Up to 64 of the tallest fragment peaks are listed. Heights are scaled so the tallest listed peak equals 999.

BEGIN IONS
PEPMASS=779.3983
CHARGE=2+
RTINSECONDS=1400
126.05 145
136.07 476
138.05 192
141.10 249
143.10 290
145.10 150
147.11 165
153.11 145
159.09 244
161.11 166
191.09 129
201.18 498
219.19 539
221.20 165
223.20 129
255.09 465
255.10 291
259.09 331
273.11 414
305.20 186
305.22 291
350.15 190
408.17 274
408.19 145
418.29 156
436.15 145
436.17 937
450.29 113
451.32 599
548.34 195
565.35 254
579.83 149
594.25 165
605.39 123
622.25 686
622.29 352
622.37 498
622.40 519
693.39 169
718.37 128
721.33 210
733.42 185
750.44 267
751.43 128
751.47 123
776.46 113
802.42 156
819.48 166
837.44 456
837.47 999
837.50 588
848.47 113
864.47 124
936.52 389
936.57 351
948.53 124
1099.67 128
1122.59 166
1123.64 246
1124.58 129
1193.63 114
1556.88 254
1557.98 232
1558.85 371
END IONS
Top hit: [Acetyl]-TEYWVSQGNK[iTRAQ8plex]
Confidence: 0.99
Modifications: acetylation on the N-terminus and an iTRAQ 8-plex tag on K10
Chemical formula: C63[13C]7H104N17[15N]O22
Calculated mass: 1556.7778 Da
Error: +2.7 ppm
Cleavages seen: 7 of 9
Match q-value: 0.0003
Observed mass: 1556.782 Da
Fragment annotation:
451.32	y1
622.37	y3
750.44	y4
837.47	y5
936.52	y6
273.11	b2
436.17	b3
622.25	b4
721.33	b5
548.34	y2-NH3
733.42	y4-NH3
819.48	y5-H2O
594.25	a4
136.07	Y immonium

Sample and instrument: Species of origin: Arachis hypogaea. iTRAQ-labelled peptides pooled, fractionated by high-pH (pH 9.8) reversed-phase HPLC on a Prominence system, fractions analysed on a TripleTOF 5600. Recorded for this sample: run type: fraction series; material: shell; extract: high-pH reversed-phase peptide fraction; itraq channels: mixed treatment conditions. Proteins were cut into peptides with trypsin. Instrument = TripleTOF 5600.